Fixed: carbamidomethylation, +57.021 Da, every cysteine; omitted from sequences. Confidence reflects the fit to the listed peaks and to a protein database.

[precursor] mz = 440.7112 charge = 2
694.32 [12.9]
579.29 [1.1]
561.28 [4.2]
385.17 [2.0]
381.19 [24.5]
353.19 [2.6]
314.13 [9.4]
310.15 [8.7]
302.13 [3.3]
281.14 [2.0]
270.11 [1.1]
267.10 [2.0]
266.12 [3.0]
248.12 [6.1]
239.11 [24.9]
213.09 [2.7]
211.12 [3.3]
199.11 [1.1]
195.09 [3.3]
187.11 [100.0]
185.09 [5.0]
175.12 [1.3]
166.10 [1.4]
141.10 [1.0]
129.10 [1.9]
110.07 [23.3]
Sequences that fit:
* HTAAPTDPA (almost certain, 99%)
Mods: none
Elemental formula: C37H57N11O14
Theoretical neutral mass: 879.4086 Da
Explained intensity: 92%
Backbone bonds with an ion: 5 of 8
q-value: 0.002
Protein: Proteolipid protein 2 (PLP2, Q04941)
Cleavage: one end was not made by the enzyme
Order taken from the database: H1-T2, P5-T6, P8-A9
Interpreted peaks:
* 110.07 = Imm-H
* 185.09 = int DP-28
* 187.11 = y2
* 199.11 = int PT
* 211.12 = a2
* 213.09 = int DP
* 239.11 = b2
* 281.14 = b6-18^2+
* 302.13 = y3
* 310.15 = b3
* 314.13 = int PTD
* 353.19 = a4
* 381.19 = b4
* 385.17 = y4-18
* 561.28 = b6-18
* 579.29 = b6
* 694.32 = b7

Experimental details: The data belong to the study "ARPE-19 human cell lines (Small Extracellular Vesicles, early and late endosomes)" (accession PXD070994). The specimen is from Homo sapiens. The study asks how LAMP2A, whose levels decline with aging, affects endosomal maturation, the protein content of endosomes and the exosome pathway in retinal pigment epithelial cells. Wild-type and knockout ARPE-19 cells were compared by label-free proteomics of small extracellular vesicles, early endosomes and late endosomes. The sample: strain: ARPE-19; material: late endosomes; genotype: wild type. Digested with trypsin. Instrument | Q Exactive HF.